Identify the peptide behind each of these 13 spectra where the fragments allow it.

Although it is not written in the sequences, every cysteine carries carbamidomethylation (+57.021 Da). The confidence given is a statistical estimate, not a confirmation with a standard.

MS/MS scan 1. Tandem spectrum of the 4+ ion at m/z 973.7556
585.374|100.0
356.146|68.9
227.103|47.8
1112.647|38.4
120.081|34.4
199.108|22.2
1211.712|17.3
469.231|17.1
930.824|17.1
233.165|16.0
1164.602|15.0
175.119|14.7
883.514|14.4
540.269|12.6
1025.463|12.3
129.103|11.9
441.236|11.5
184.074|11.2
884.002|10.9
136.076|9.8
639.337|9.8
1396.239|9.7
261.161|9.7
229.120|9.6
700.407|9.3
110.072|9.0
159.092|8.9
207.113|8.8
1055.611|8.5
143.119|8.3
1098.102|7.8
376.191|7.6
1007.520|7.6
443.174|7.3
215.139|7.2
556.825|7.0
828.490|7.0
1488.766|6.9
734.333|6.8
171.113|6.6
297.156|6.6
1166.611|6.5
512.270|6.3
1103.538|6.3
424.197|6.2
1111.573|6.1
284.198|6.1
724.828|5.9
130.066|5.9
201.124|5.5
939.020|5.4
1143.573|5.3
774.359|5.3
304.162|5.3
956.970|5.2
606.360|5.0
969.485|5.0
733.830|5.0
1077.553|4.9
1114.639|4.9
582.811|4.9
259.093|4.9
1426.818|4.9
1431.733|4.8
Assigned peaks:
y1 +R: 175.119
y5: 585.374
y6 +D: 700.407
y7 +K: 828.490
y10 +GGL: 1055.611
y11 +G: 1112.647
y11++: 556.825
y12 +V: 1211.712
y12++: 606.360
y17++: 883.514
y25+++: 930.824
b7: 774.359
y18-NH3++: 939.020
a2: 207.113
a3: 304.162
internal-AV-CO: 143.119
internal-AV: 171.113
internal-PE-CO: 199.108
internal-LS: 201.124
internal-TL: 215.139
internal-PE: 227.103
internal-ID: 229.120
internal-EE: 259.093
internal-IAV: 284.198
internal-PAQ: 297.156
internal-PEE: 356.146
internal-PEEI: 469.231
internal-PEEIA: 540.269
internal-PEEIAV: 639.337
internal-PAQYHH: 734.333
immonium H: 110.072
immonium F: 120.081
immonium Y: 136.076
immonium W: 159.092
Match: FSPEEIAVIDPAQYHHYQPGWTLVGGGLKDPLSLR isolated at M+1 75%; alternatively FSPEEIAVIDPAQYHHYQ[Deamidated]PGWTLVGGGLKDPLSLR 15%
Neutral mass: 3890.993 Da (M+1 peak)

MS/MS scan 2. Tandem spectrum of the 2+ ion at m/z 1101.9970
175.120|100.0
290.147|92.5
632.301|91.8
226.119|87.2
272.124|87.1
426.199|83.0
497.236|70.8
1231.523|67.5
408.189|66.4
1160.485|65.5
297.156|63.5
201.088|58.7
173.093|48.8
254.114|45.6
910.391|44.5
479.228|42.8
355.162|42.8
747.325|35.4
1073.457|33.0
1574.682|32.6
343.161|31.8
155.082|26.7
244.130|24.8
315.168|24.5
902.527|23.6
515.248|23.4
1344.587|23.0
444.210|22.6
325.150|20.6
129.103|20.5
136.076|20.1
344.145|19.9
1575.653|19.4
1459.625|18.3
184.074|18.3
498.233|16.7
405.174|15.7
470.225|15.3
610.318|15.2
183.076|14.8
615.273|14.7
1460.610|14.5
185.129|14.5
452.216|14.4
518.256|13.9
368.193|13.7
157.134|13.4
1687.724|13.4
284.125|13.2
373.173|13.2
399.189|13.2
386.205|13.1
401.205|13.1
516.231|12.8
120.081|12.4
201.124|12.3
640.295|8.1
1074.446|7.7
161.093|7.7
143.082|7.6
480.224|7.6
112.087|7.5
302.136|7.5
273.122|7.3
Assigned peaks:
y1 +R: 175.120
y2 +D: 290.147
y3 +D: 405.174
y4 +L: 518.256
y5 +N: 632.301
y6 +D: 747.325
y7 +Y: 910.391
y8 +Y: 1073.457
y9 +S: 1160.485
y10 +A: 1231.523
y11 +I: 1344.587
y12 +D: 1459.625
y13 +D: 1574.682
y14 +I: 1687.724
b2 +EA: 201.088
b3 +A: 272.124
b4 +A: 343.161
b5 +T: 444.210
b6 +A: 515.248
y2-NH3: 273.122
y5-NH3: 615.273
b2-H2O: 183.076
b3-H2O: 254.114
b4-H2O: 325.150
b5-H2O: 426.199
b6-H2O: 497.236
b7-H2O: 610.318
a2: 173.093
a3: 244.130
a4: 315.168
internal-AA: 143.082
internal-AI-CO: 157.134
internal-AI: 185.129
internal-IDD: 344.145
internal-TAID: 401.205
immonium R-NH3: 112.087
immonium Y: 136.076
Match: EAAATAIDDIASYYDNLDDR isolated at M+1 99%
Mods: none
Molecular formula: C93H140N24O38
Neutral mass: 2201.979 Da (M+1 peak)

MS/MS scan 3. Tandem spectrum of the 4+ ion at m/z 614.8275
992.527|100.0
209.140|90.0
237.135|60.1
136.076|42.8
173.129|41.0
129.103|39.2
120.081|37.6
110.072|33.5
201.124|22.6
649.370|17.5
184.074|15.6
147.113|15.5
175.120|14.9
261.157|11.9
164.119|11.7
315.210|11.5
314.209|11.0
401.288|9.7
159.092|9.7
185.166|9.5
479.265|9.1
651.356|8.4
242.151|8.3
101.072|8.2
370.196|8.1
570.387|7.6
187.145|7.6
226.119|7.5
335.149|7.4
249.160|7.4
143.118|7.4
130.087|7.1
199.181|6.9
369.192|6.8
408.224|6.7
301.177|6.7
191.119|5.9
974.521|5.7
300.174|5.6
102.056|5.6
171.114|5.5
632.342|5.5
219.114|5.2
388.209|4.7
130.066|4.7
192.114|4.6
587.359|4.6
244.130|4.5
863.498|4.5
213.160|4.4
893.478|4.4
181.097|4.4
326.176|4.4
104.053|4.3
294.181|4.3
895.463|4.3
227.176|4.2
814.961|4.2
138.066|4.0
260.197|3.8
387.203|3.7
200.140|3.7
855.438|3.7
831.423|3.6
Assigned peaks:
y1 +K: 147.113
y2 +N: 261.157
y3 +F: 408.224
y4 +A: 479.265
y6 +GI: 649.370
y8 +TI: 863.498
y9 +E: 992.527
b5: 632.342
b8 +AGA: 831.423
y1-H2O: 129.103
y1-NH3: 130.087
y2-NH3: 244.130
y9-H2O: 974.521
internal-GIA: 242.151
immonium Q: 101.072
immonium E: 102.056
immonium F: 120.081
Match: KIFQDAGAGKDFALETIGIAFNK isolated at M+2 80%; alternatively KIFQ[Deamidated]DAGAGKDFALETIGIAFNK isolated at M+1 10%
Neutral mass: 2455.281 Da (M+2 peak)

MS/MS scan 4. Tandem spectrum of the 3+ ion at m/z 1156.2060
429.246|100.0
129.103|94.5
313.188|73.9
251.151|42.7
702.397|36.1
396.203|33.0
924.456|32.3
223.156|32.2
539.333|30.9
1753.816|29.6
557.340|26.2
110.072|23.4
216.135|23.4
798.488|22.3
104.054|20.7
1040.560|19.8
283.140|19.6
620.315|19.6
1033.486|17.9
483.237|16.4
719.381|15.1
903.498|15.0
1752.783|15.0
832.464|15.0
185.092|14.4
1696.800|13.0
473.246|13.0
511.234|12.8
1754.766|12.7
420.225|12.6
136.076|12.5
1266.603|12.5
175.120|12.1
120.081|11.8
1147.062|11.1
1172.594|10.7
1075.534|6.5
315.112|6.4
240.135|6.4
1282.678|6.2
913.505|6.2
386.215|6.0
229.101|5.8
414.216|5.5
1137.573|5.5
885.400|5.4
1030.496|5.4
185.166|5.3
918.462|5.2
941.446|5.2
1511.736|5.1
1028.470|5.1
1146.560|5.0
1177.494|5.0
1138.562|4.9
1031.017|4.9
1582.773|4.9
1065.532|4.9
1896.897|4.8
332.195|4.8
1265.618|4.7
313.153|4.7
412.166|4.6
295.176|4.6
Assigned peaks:
y3 +GQK: 332.195
y4 +P: 429.246
y5 +K: 557.340
y8 +GAI: 798.488
y9 +D: 913.505
y11 +MQ: 1172.594
b2 +MP: 229.101
b9: 885.400
b11 +YE: 1177.494
y1-H2O: 129.103
y12-H2O: 1282.678
internal-PGQ: 283.140
internal-GPC: 315.112
internal-PGPC: 412.166
internal-PGPCV: 511.234
immonium M: 104.054
immonium F: 120.081
immonium Y: 136.076
Match: MPGPCVTAAYEKEYGTDFFQMQDGAIKPGQK isolated at M+2 90%
Mods: only the fixed ones
Molecular formula: C153H230N38O48S3
Neutral mass: 3465.596 Da (M+2 peak)

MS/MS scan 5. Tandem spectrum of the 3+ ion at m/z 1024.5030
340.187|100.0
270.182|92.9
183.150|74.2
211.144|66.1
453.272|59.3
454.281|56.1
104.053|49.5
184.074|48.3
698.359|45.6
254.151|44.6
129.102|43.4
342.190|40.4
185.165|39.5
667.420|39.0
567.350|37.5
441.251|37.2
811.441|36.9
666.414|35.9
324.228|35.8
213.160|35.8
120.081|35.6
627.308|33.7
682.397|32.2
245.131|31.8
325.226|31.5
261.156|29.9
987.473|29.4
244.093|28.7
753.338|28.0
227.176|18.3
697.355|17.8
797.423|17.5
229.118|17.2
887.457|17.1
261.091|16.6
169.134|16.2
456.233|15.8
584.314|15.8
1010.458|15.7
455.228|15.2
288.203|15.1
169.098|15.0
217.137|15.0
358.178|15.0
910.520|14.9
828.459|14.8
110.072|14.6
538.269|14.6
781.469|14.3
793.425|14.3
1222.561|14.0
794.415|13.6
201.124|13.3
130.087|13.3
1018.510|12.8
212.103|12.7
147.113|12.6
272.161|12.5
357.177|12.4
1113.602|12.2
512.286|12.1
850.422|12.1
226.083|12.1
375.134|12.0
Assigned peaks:
y1 +K: 147.113
y2 +N: 261.156
y8: 1010.458
b2 +LS: 201.124
b3 +A: 272.161
b9: 987.473
y1-H2O: 129.102
y1-NH3: 130.087
b3-H2O: 254.151
immonium M: 104.053
immonium F: 120.081
Match: LSALMEDQVPIIMENVFECTLDM[Oxidation]INK isolated at M+2 70%; alternatively LSALMEDQVPIIMEN[Deamidated]VFECTLDM[Oxidation]INK isolated at M+1 5%
Neutral mass: 3070.487 Da (M+2 peak)

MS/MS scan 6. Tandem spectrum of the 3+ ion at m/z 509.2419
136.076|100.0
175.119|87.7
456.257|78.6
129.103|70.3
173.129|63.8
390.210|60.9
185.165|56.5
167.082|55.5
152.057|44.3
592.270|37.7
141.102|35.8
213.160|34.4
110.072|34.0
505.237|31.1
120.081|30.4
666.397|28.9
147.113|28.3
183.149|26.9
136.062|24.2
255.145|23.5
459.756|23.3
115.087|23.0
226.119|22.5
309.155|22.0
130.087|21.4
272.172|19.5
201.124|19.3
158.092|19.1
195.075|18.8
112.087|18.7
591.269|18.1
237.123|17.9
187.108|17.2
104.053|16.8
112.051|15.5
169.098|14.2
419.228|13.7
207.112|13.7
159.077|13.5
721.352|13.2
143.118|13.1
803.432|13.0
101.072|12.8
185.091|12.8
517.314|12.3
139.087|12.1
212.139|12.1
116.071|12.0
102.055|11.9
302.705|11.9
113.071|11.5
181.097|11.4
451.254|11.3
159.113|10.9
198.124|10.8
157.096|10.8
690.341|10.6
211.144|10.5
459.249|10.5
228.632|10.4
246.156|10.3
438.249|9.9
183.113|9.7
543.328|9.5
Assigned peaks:
y1 +R: 175.119
y2 +P: 272.172
y4 +PS: 456.257
y4++: 228.632
y6 +PL: 666.397
y1-NH3: 158.092
y2-NH3: 255.145
y4-H2O: 438.249
a2: 237.123
immonium Q: 101.072
immonium R-NH3: 112.087
immonium Y: 136.076
Match: TYTPQTS[Phospho]PLPSPR isolated at M+1 50%; alternatively TYT[Phospho]PQTSPLPSPR isolated at M+1 20%; alternatively TYTPQT[Phospho]SPLPSPR isolated at M+1 5%
Neutral mass: 1524.704 Da (M+1 peak)

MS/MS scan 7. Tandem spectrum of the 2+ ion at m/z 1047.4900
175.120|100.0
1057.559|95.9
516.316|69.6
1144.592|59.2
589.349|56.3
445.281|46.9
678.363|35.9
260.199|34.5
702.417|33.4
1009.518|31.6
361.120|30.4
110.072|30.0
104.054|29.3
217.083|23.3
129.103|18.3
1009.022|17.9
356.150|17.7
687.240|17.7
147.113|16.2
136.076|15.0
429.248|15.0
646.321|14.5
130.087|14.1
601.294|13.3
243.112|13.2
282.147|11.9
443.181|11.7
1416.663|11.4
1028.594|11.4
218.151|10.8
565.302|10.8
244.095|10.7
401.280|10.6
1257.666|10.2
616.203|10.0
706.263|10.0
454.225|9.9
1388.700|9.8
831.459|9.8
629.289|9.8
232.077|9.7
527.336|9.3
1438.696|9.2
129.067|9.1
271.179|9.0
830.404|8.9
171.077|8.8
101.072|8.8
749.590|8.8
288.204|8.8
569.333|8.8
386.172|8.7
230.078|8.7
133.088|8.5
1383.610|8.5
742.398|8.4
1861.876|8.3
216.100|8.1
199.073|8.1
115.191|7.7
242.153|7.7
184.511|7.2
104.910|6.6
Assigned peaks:
y1 +K: 147.113
y2 +L: 260.199
y4 +GQ: 445.281
y5 +A: 516.316
y7 +SV: 702.417
y8 +E: 831.459
y10 +PE: 1057.559
y11 +S: 1144.592
y12 +L: 1257.666
y13 +M: 1388.700
b2 +TD: 217.083
y1-H2O: 129.103
y1-NH3: 130.087
b2-H2O: 199.073
b7-H2O: 616.203
b8-H2O: 687.240
internal-GA: 129.067
internal-GGD: 230.078
internal-QL: 242.153
internal-DGA: 244.095
internal-DMGG: 361.120
internal-SPEE: 443.181
immonium Q: 101.072
immonium M: 104.054
Match: TDMGGDGAMLSPEESVAGQLK isolated at M+1 99%
Mods: none
Molecular formula: C85H141N23O34S2
Neutral mass: 2092.965 Da (M+1 peak)

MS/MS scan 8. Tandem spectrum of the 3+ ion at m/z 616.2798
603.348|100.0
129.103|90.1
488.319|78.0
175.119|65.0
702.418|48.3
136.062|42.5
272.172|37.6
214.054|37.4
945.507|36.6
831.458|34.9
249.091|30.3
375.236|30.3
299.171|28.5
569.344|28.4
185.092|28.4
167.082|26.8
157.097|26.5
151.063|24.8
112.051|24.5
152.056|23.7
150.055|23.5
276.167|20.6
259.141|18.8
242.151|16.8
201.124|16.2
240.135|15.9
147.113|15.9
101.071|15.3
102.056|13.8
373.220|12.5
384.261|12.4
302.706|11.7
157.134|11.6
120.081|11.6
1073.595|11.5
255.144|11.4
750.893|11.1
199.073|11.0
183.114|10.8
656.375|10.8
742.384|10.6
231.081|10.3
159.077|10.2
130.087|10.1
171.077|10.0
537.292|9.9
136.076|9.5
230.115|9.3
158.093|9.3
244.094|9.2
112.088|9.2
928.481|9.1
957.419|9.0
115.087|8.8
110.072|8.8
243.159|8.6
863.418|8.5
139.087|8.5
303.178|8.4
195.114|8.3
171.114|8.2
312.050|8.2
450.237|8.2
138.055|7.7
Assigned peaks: nothing assigned
Match: unidentified
Neutral mass: 1845.818 Da

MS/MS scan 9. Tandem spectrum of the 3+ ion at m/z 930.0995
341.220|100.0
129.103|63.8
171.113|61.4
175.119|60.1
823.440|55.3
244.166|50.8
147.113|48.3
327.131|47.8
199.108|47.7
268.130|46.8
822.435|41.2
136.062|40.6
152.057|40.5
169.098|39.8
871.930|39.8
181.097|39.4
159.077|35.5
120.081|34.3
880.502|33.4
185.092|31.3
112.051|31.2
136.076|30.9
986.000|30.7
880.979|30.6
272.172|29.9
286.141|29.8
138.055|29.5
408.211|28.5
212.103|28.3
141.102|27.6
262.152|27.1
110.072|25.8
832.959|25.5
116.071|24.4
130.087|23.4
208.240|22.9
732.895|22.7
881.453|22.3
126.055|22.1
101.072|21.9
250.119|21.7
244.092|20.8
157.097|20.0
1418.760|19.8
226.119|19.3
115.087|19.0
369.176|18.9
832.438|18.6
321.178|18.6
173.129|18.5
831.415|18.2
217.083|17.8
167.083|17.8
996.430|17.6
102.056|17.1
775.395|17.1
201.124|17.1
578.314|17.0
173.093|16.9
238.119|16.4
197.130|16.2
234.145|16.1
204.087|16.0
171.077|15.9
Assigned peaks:
y1 +K: 147.113
y2 +S: 234.145
y3 +S: 321.178
y4 +S: 408.211
y6 +GL: 578.314
y8 +PF: 822.435
y17++: 871.930
b2 +TG: 159.077
y1-H2O: 129.103
y1-NH3: 130.087
y20-H3PO4++: 986.000
immonium F: 120.081
y8 iso1: 823.440
Match: TGSPTSTSPNDPTSAGAIRS[Phospho]PFGLSSSK isolated at M+1 55%; alternatively TGSPTSTSPNDPT[Phospho]SAGAIRSPFGLSSSK isolated at M+1 20%; alternatively TGSPTSTSPNDPTS[Phospho]AGAIRSPFGLSSSK isolated at M+1 10%
Neutral mass: 2787.277 Da (M+1 peak)

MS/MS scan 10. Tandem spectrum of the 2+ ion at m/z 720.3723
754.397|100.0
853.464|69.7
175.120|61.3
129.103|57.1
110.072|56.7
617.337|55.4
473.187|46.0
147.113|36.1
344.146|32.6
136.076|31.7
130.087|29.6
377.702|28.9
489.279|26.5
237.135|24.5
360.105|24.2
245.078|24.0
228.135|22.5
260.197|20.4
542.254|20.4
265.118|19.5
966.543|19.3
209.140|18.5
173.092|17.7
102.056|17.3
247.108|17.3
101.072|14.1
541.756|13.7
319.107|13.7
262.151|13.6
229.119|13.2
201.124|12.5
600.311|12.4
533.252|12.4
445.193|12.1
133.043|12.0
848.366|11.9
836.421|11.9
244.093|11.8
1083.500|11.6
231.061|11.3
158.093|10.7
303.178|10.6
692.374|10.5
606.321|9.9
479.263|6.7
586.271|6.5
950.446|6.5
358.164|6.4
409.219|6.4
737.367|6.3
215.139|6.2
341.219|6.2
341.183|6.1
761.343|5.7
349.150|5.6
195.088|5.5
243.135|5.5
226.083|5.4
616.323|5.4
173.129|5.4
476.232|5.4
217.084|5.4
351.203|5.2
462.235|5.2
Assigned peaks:
y1 +R: 175.120
y2 +Q: 303.178
y4 +SV: 489.279
y5 +Q: 617.337
y6 +H: 754.397
y6++: 377.702
y7 +V: 853.464
y8 +I: 966.543
b2 +LD: 229.119
b3 +D: 344.146
b4 +E: 473.187
b5 +I: 586.271
y1-NH3: 158.093
y5-NH3: 600.311
y6-NH3: 737.367
a2: 201.124
a4: 445.193
internal-VH-CO: 209.140
internal-EI-CO: 215.139
internal-DE-CO: 217.084
internal-VQ: 228.135
internal-DD: 231.061
internal-VH: 237.135
internal-EI: 243.135
internal-DE: 245.078
internal-DEI: 358.164
internal-DDE: 360.105
internal-EIVH: 479.263
immonium Q: 101.072
immonium E: 102.056
immonium H: 110.072
Match: LDDEIVHQSVQR isolated at M+1 99%
Mods: none
Molecular formula: C60H99N19O22
Neutral mass: 1438.730 Da (M+1 peak)

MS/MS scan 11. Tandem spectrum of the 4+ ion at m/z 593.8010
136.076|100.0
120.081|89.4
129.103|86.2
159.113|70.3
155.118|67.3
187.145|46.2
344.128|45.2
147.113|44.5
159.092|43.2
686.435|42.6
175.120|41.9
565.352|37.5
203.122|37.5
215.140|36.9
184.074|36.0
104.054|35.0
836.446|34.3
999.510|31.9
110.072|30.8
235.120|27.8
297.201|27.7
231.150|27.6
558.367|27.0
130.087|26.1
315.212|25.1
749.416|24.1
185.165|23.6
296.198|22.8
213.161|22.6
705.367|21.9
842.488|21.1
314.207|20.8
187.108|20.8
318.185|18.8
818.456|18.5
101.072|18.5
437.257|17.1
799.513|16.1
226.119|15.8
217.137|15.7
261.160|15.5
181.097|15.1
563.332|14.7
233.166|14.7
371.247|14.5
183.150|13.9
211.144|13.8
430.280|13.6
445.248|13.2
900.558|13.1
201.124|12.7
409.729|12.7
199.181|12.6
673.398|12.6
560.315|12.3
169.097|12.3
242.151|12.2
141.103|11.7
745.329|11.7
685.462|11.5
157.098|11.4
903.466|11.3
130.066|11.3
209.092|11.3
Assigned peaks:
y1 +K: 147.113
y5: 558.367
y6 +Q: 686.435
y7 +I: 799.513
y8 +T: 900.558
y1-H2O: 129.103
y1-NH3: 130.087
a2: 203.122
internal-PMD: 344.128
immonium Q: 101.072
immonium M: 104.054
immonium H: 110.072
immonium F: 120.081
Match: VMTPHPDFAPMDMTIQAALRK isolated at M+2 90%
Mods: none
Molecular formula: C104H168N28O29S3
Neutral mass: 2371.175 Da (M+2 peak)

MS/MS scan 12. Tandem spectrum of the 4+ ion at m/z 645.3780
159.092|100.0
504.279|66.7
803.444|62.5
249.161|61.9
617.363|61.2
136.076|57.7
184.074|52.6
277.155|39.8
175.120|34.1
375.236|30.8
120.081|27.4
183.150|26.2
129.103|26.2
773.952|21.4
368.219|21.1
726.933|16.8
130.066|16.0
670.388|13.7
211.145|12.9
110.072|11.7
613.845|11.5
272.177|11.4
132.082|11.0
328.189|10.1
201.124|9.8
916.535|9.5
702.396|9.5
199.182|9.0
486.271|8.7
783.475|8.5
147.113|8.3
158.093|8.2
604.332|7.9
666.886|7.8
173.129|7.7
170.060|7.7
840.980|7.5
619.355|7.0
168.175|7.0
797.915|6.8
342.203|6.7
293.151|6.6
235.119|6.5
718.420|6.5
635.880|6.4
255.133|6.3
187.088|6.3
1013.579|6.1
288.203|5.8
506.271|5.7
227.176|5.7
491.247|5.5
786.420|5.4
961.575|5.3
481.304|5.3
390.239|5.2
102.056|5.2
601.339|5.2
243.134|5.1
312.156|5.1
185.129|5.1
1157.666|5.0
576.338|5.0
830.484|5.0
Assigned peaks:
y1 +R: 175.120
y2 +L: 288.203
y3 +S: 375.236
y4 +E: 504.279
y5 +L: 617.363
y6 +W: 803.444
y7 +L: 916.535
y8 +P: 1013.579
b2 +YL: 277.155
b3 +L: 390.239
b5 +DV: 604.332
y1-NH3: 158.093
y4-H2O: 486.271
y6-NH3: 786.420
b12-H2O++: 666.886
b14-H2O++: 773.952
a2: 249.161
a5: 576.338
internal-SL-CO: 173.129
internal-PL-CO: 183.150
internal-LL-CO: 199.182
internal-SL: 201.124
internal-PL: 211.145
internal-LL: 227.176
internal-PH: 235.119
internal-LE: 243.134
internal-LDV: 328.189
internal-LLD: 342.203
internal-PHIGT: 506.271
internal-PHIGTL: 619.355
immonium E: 102.056
immonium H: 110.072
immonium Y: 136.076
immonium W: 159.092
Match: YLLDVLKPHIGTLTPLWLESLR isolated at M+1 99%
Mods: none
Molecular formula: C123H197N29O31
Neutral mass: 2577.483 Da (M+1 peak)

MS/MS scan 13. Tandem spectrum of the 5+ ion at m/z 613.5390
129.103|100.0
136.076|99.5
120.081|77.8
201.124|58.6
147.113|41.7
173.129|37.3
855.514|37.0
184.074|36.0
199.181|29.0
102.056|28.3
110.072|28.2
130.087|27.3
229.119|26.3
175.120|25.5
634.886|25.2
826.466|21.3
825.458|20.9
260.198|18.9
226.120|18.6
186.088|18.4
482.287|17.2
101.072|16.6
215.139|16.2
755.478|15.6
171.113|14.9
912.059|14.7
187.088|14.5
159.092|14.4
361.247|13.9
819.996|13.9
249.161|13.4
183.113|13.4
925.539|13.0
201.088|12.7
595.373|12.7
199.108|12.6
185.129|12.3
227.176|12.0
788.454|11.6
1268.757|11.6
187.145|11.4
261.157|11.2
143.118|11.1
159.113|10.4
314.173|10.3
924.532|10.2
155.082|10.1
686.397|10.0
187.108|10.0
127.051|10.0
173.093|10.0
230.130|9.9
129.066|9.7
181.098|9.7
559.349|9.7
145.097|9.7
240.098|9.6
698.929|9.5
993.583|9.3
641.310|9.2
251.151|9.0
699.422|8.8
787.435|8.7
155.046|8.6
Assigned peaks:
y1 +K: 147.113
y2 +L: 260.198
y3 +T: 361.247
y11: 1268.757
y11++: 634.886
y12++ +K: 698.929
y13++ +L: 755.478
y14++ +E: 819.996
y15++ +A: 855.514
y16++ +L: 912.059
y17++ +Y: 993.583
b2 +VE: 229.119
y1-H2O: 129.103
y1-NH3: 130.087
a2: 201.124
internal-LAE: 314.173
immonium Q: 101.072
immonium E: 102.056
immonium Y: 136.076
Match: VENKGQYEQYLAELKPLREELGITLK isolated at M+2 80%
Neutral mass: 3062.659 Da (M+2 peak)

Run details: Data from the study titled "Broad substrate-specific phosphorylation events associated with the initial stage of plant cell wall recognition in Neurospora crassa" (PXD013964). The sample material stems from Neurospora crassa. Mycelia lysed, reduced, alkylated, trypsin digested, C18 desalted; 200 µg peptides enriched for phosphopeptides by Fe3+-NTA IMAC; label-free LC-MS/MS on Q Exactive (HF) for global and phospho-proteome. Proteins were subjected to digestion with trypsin.